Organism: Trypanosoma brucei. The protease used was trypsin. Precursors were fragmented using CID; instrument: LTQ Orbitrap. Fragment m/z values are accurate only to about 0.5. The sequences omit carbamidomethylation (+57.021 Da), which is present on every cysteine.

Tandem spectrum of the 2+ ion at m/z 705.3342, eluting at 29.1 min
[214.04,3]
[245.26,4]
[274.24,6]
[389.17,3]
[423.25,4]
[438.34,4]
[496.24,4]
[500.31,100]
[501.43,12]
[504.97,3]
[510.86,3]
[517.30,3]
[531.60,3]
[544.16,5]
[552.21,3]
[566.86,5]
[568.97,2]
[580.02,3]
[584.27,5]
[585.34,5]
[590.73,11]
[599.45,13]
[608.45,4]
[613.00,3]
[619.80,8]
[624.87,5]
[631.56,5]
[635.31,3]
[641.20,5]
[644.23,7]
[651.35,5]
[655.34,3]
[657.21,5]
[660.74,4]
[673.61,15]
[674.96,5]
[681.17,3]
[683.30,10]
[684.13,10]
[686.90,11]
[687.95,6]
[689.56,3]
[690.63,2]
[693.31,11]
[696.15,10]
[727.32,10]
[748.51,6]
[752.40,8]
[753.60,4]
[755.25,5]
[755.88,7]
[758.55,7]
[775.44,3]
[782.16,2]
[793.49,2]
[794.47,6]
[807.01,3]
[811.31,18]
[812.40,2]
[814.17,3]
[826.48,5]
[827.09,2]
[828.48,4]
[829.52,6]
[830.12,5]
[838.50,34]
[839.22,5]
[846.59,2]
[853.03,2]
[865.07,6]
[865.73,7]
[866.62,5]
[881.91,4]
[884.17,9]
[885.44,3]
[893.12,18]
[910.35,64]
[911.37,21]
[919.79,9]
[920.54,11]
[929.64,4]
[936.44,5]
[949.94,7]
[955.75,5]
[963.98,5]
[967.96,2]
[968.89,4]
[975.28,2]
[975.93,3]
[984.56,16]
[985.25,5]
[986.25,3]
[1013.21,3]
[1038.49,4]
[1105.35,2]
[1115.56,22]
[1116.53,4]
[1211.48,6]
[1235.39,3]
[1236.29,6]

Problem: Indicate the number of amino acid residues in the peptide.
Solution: Residue count: 11.

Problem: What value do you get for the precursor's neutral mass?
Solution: M = (m/z − 1.00728) × 2 = 1408.654 Da.

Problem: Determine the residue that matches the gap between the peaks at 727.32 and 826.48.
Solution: A residue mass of 99.07, that of valine (V), matches the observed gap of 99.16.

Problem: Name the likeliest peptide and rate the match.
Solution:
  FM(ox)CEVQVPEVR (prob. 99%)

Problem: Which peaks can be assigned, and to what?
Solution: 274.24 y2, 500.31 y4, 599.45 y5, 727.32 y6, 826.48 y7, 1115.56 y9, 584.27 b4, 683.30 b5, 811.31 b6, 910.35 b7, 696.15 precursor-H2O 2+, 501.43 y4 13C, 812.40 b6 13C, 911.37 b7 13C, 1116.53 y9 13C

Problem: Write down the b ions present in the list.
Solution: b4, b5, b6 and b7.

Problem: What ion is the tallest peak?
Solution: That's y4 at m/z 500.31, in other words the last 4 residues (PEVR), charge 1+.